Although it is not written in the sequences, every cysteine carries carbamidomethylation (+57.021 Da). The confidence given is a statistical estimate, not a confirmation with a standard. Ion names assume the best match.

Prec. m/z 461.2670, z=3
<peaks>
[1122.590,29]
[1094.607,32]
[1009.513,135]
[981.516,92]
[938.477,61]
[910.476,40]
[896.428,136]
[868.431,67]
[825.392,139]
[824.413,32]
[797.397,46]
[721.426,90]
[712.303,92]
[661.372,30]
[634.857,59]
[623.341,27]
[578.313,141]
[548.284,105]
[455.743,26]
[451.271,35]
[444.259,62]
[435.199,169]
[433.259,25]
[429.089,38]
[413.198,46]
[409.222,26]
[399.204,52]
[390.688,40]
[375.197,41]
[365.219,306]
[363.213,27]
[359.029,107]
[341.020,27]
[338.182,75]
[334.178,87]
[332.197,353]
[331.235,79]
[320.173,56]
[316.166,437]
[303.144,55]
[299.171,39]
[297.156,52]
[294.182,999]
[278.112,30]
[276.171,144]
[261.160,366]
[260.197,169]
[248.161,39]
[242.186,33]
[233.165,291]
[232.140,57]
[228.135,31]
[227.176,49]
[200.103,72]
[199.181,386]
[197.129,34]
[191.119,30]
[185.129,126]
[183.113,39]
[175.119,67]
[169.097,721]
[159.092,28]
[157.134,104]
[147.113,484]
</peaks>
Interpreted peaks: 147.113 = y1 +K, 260.197 = y2 +L, 331.235 = y3 +A, 721.426 = y6 +YNL, 578.313 = y9²⁺ +YRN(+0.98), 634.857 = y10²⁺ +I, 227.176 = b2 +LI, 661.372 = b5 +YRN(+0.98), 938.477 = b7 +YN, 1122.590 = b9 +LA, 242.186 = y2-H2O, 199.181 = a2, 910.476 = a7, 1094.607 = a9
Candidate: LIYRN(+0.98)YNLALK
Probability: 50%
Other contenders: IIYRN(+0.98)YNLALK - 50%
Precursor neutral mass: 1380.779 Da

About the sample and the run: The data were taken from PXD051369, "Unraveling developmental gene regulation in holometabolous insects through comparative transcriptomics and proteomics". Taxonomy: Bombyx mori. The sample: material: whole animal; time: egg, freshly laid (white); stage: egg. The protein sample was treated with trypsin for digestion. MS/MS on Orbitrap Exploris 480, fragmentation by HCD.